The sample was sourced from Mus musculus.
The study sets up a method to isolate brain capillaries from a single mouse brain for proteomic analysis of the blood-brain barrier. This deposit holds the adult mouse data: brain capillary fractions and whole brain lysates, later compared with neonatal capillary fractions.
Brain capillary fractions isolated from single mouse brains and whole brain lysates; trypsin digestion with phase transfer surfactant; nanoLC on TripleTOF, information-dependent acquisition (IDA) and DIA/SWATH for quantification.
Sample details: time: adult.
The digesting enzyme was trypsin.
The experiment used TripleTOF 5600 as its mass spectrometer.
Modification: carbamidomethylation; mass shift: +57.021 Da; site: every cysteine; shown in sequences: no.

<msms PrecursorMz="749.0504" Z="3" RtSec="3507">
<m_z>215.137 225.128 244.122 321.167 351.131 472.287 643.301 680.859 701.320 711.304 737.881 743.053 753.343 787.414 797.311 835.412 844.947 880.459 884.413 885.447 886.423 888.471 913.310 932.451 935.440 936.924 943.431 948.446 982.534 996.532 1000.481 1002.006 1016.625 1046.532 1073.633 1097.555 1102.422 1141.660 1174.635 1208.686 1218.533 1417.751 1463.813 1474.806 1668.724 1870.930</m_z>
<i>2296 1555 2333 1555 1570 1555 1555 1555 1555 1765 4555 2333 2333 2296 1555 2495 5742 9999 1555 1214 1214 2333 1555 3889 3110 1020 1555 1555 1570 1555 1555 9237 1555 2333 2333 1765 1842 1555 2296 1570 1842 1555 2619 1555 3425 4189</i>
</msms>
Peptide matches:
- EIGWADVGGWTGQGGSILGTKR [90%]
Formula: C99H153N29O31; Calculated monoisotopic mass: 2244.1287 Da; Backbone bonds with an ion: 8 of 21; Protein match: ATP-dependent 6-phosphofructokinase, platelet type (Pfkp, Q9WUA3); Location: 459-480; Measured neutral mass: 2244.129 Da; Residues whose order the peaks leave open: E1-I2, G3-W4, T11-R22
Annotation:
880.459  y18²⁺
1002.006  y20²⁺
844.947  y17²⁺
737.881  y15²⁺
743.053  p-H2O³⁺
753.343  b7-H2O
215.137  a2
787.414  y16²⁺
1174.635  y12
680.859  y13²⁺
1417.751  y14